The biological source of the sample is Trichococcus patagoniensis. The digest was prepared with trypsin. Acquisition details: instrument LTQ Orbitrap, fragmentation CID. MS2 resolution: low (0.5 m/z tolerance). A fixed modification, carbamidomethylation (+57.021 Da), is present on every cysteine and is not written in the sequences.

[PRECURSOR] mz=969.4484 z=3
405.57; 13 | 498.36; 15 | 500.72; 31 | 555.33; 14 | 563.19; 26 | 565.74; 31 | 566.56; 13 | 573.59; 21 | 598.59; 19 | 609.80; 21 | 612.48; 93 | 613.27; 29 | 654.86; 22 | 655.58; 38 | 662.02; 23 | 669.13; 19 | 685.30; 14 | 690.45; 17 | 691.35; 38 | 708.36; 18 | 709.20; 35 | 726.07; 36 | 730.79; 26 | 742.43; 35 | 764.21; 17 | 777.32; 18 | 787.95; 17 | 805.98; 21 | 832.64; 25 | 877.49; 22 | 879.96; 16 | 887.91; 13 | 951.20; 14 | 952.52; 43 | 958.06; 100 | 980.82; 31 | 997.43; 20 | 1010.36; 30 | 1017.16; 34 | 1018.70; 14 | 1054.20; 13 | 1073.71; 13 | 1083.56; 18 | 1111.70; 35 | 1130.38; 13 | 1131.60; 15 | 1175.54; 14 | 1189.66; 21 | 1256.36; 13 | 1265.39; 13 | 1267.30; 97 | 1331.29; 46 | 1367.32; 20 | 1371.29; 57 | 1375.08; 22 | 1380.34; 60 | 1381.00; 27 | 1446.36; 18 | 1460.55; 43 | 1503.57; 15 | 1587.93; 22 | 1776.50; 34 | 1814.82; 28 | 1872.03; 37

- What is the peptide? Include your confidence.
  MIQALQNFWADQGCLLM(ox)QSYDTEK (prob. 0.99)

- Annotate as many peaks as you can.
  {"565.74": "y9(2+)", "685.30": "b6", "730.79": "y12(2+)", "742.43": "y6", "832.64": "b14(2+)", "879.96": "b15-H2O(2+)", "887.91": "y15(2+)", "980.82": "y16(2+)", "1017.16": "y8", "1018.70": "b17(2+)", "1054.20": "y17(2+)", "1111.70": "y18(2+)", "1130.38": "y9", "1175.54": "y19(2+) or a10", "1265.39": "b21(2+)", "1267.30": "y21(2+)", "1331.29": "y22(2+)", "1380.34": "b23(2+)", "1460.55": "y12", "1503.57": "b13", "1776.50": "b15"}